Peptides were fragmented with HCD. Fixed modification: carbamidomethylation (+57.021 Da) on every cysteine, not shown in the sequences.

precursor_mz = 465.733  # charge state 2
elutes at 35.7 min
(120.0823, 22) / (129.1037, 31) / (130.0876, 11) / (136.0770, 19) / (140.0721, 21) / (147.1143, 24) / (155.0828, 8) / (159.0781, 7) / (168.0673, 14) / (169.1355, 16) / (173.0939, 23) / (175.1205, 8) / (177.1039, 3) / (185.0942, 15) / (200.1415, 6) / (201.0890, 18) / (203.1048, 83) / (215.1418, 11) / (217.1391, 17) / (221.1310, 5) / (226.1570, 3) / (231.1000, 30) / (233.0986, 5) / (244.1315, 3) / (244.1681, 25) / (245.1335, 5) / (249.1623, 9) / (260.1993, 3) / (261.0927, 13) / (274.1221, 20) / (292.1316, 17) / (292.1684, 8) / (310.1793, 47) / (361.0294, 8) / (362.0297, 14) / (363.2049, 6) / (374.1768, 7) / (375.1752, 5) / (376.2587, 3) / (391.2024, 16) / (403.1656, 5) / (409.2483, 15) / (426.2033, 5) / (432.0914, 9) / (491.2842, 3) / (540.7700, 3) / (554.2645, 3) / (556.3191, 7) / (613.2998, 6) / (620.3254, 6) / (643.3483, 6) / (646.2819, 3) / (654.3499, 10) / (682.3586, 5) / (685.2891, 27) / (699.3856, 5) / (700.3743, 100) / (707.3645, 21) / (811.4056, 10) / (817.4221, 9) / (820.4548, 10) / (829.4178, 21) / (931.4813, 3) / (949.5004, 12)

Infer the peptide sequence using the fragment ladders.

A neutral mass of 929.451 Da follows from the precursor at m/z 465.733 with charge 2+.

In the y series, reading runs from the C-terminus and begins at water plus a proton (19.018):
y1 147.1143: +128.0965 = K
y2 310.1793: +163.0650 = Y
y3 409.2483: +99.0690 = V
y4 556.3191: +147.0708 = F
y5 643.3483: +87.0292 = S
y6 700.3743: +57.0260 = G
y7 829.4178: +129.0435 = E
Beyond the last y ion, up to the whole peptide (MH+): 101.04 = T

The matched peptide reads TEGSFVYK and has a calculated mass of 929.449 Da.

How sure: very strong, 99%
Ions assigned: imm(F) 120.0823 | y1-18 129.1037 | y1-17 130.0876 | imm(Y) 136.0770 | y1 147.1143 | a2 203.1048 | b2 231.1000 | internal-GSF-18 274.1221 | internal-GSF 292.1316 | y2-18 292.1684 | y2 310.1793 | internal-GSFV 391.2024 | y3 409.2483 | y4 556.3191 | y5 643.3483 | y6-18 682.3586 | y6 700.3743 | y7-18 811.4056 | y7 829.4178